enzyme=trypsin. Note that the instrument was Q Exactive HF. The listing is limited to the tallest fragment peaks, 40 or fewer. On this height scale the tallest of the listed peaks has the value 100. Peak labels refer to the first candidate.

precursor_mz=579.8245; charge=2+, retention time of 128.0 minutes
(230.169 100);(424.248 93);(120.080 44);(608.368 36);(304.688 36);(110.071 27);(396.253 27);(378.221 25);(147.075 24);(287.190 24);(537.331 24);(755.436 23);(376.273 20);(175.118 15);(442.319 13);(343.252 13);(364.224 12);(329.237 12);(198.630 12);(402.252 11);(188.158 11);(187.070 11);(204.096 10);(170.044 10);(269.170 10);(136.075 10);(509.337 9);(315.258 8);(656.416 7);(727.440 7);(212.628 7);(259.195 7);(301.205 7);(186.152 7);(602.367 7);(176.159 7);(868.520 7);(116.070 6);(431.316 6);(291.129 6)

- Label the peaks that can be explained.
  y1+ +Q (147.075) | y2+ +G (204.096) | y3+ +S (291.129) | b1+ +[TMT6plex]-G (287.190) | b2+ +H (424.248) | b3+ +L (537.331) | b4+ +A (608.368) | b4++ (304.688) | b5+ +F (755.436) | b5++ (378.221) | b6+ +L (868.520) | y2-NH3+ (187.070) | a1+ (259.195) | a2+ (396.253) | a3+ (509.337) | a5+ (727.440) | Imm-H (110.071) | Imm-F (120.080) | tag ion (230.169)

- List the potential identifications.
  [TMT6plex]-GHLAFLSGQ, 99%